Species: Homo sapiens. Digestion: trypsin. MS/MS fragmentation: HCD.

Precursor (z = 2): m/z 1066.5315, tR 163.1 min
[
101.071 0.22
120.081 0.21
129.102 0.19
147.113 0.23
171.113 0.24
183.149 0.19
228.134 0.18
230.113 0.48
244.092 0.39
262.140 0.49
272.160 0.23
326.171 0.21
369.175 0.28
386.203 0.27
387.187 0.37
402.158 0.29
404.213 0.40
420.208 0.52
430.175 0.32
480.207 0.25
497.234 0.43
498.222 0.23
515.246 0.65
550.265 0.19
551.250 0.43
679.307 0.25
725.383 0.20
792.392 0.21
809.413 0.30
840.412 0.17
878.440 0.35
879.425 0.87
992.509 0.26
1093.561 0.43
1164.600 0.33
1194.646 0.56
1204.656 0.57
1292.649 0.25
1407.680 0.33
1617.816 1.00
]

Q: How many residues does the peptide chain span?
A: Length: 20 residues.

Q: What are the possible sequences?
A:
#1 LGTDQPLDQATISLQMGTN(+0.98)K (0.99)

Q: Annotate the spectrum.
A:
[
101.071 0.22 imm(Q)
120.081 0.21 ?
129.102 0.19 y(1)-H2O
147.113 0.23 y(1)
171.113 0.24 b(2)
183.149 0.19 ?
228.134 0.18 ?
230.113 0.48 ?
244.092 0.39 internal DQ
262.140 0.49 y(2)
272.160 0.23 b(3)
326.171 0.21 internal PLD
369.175 0.28 b(4)-H2O
386.203 0.27 ?
387.187 0.37 b(4)
402.158 0.29 ?
404.213 0.40 ?
420.208 0.52 y(4)
430.175 0.32 ?
480.207 0.25 ?
497.234 0.43 b(5)-H2O
498.222 0.23 b(5)-NH3
515.246 0.65 b(5)
550.265 0.19 ?
551.250 0.43 y(5)
679.307 0.25 y(6)
725.383 0.20 b(7)
792.392 0.21 y(7)
809.413 0.30 y(15)++
840.412 0.17 b(8)
878.440 0.35 ?
879.425 0.87 y(8)
992.509 0.26 y(9)
1093.561 0.43 y(10)
1164.600 0.33 y(11)
1194.646 0.56 ?
1204.656 0.57 ?
1292.649 0.25 y(12)
1407.680 0.33 y(13)
1617.816 1.00 y(15)
]

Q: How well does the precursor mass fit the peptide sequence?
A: Taking 1066.5306 as the calculated m/z, the error equals +0.8 ppm.